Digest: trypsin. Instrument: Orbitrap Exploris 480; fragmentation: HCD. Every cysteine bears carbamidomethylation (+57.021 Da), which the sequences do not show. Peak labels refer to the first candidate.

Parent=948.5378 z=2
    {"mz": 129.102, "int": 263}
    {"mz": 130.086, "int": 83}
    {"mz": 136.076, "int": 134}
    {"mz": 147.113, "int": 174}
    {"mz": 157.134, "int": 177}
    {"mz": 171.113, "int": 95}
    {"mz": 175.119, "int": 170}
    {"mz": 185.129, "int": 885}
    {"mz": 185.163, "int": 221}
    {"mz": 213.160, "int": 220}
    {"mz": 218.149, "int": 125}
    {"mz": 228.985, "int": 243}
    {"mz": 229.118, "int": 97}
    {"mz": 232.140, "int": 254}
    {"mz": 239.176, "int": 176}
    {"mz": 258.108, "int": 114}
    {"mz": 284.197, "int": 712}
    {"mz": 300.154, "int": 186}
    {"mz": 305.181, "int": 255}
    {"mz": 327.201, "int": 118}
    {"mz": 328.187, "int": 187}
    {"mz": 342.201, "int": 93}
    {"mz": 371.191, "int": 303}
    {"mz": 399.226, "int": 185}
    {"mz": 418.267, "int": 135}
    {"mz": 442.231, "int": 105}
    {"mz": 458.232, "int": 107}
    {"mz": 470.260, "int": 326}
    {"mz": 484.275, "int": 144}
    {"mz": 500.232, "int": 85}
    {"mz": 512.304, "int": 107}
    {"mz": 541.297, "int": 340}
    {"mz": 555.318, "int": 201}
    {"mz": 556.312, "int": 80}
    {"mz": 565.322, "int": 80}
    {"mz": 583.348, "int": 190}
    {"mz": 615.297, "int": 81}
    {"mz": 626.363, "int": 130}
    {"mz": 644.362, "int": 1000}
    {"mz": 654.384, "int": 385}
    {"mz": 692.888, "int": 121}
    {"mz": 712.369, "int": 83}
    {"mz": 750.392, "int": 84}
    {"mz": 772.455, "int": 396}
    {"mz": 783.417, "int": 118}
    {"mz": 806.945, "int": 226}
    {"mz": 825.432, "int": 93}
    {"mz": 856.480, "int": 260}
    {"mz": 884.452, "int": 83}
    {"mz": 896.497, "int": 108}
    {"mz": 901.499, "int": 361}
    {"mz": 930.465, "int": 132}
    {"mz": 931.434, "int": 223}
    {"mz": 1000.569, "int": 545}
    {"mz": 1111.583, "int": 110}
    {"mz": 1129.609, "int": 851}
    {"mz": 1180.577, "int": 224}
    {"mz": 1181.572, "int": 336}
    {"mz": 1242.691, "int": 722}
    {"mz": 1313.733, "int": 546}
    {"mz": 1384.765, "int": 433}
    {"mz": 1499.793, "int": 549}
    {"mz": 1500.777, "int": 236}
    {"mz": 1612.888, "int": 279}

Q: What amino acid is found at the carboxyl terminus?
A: K, lysine.

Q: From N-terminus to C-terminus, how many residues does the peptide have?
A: Number of residues: 18.

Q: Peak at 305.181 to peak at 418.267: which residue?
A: They sit 113.086 apart, and that matches leucine or isoleucine (L/I) (residue mass 113.084).

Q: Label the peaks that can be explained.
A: y1-H2O at 129.102, y1-NH3 at 130.086, y1 at 147.113, a2 at 157.134, int. AV at 171.113, b2 at 185.129, int. VL-CO at 185.163, int. VL at 213.160, y2 at 218.149, int. LD at 229.118, int. DAA at 258.108, b3 at 284.197, int. LDA at 300.154, y3 at 305.181, int. VLD at 328.187, int. LEV at 342.201, int. LDAA at 371.191, int. AVLD at 399.226, y4 at 418.267, b5 at 512.304, b6 at 583.348, y6 at 644.362, b7 at 654.384, y13++ at 692.888, y7 at 772.455, y15++ at 806.945, y16++ at 856.480, y8 at 901.499, y9 at 1000.569, y10 at 1129.609, y11 at 1242.691, y12 at 1313.733, y13 at 1384.765, y14 at 1499.793, y15 at 1612.888

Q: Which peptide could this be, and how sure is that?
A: IAVLDAALEVEKPEISAK
Confidence: 99%
Other candidates: none in contention

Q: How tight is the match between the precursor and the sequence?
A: Since the calculated m/z is 948.5380, the error works out to -0.3 ppm.

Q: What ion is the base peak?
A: m/z 644.362, ion y6, the last 6 residues (PEISAK), charge 1+.

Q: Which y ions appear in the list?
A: y1, y2, y3, y4, y6, y7, y8, y9, y10, y11, y12, y13, y14, y15 and y16.

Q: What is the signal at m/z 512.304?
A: The peak at m/z 512.304 is assigned to b5, which represents the first 5 residues (IAVLD), charge 1+.